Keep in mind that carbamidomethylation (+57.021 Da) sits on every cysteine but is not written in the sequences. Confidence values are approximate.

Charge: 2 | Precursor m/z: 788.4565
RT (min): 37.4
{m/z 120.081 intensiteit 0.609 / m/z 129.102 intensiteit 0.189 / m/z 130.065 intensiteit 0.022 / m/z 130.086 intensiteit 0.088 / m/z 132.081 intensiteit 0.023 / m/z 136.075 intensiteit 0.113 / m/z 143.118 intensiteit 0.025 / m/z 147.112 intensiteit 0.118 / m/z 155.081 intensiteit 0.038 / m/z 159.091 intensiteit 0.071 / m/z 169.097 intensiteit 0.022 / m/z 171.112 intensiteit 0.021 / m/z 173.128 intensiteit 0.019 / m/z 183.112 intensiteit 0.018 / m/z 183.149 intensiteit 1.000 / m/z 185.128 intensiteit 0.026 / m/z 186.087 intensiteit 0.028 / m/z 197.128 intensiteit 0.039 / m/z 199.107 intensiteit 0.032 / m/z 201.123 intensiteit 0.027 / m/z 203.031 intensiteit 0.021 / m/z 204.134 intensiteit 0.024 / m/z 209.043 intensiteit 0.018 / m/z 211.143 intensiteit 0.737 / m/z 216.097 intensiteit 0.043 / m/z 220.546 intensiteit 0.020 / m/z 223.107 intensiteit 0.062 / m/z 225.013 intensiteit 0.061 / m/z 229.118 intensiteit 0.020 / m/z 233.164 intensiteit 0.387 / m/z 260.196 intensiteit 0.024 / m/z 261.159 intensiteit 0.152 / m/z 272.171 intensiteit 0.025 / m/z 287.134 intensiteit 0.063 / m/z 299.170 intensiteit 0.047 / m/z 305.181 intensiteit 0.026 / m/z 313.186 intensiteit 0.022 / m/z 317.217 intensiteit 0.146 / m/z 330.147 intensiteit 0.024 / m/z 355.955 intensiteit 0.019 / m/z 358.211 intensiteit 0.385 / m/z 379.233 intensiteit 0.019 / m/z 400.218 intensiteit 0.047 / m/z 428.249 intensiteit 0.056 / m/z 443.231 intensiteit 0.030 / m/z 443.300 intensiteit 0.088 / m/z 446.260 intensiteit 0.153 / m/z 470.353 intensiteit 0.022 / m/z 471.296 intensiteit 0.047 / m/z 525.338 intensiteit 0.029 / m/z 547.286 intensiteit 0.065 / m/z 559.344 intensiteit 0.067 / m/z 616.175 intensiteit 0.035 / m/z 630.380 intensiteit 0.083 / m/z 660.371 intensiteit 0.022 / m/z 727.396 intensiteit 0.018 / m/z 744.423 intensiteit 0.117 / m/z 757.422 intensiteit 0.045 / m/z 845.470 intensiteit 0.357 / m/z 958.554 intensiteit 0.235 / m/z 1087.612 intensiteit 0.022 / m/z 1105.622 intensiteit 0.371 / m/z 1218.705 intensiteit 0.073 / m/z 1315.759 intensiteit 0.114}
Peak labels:
- 120.081: immonium F
- 129.102: y1-H2O
- 130.086: y1-NH3
- 143.118: GL-CO internal
- 147.112: y1
- 171.112: GL internal
- 183.149: IP-CO internal
- 185.128: AI internal
- 186.087: NA internal
- 211.143: IP internal
- 216.097: TN internal
- 233.164: a2
- 260.196: y2
- 261.159: b2
- 287.134: TNA internal
- 299.170: NAI internal
- 317.217: y3
- 358.211: b3
- 400.218: ITNA internal
- 428.249: y4-H2O
- 443.300: a4
- 446.260: y4
- 471.296: b4
- 559.344: y5
- 630.380: y6
- 727.396: y7-NH3
- 744.423: y7
- 845.470: y8
- 958.554: y9
- 1087.612: y10-H2O
- 1105.622: y10
- 1218.705: y11
- 1315.759: y12
Putative peptide: FIPLFITNAIEGLK
Confidence: 0.99
Elemental formula: C77H122N16O19 | Theoretical neutral mass: 1574.9072 Da | Share of listed intensity explained: 85% | Cleavages seen: 12 of 13

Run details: The study covers Candidatus Kuenenia stuttgartensis and Candidatus Brocadia sapporoensis. The proteins had been digested by trypsin. Instrument: Q Exactive; fragmentation: HCD.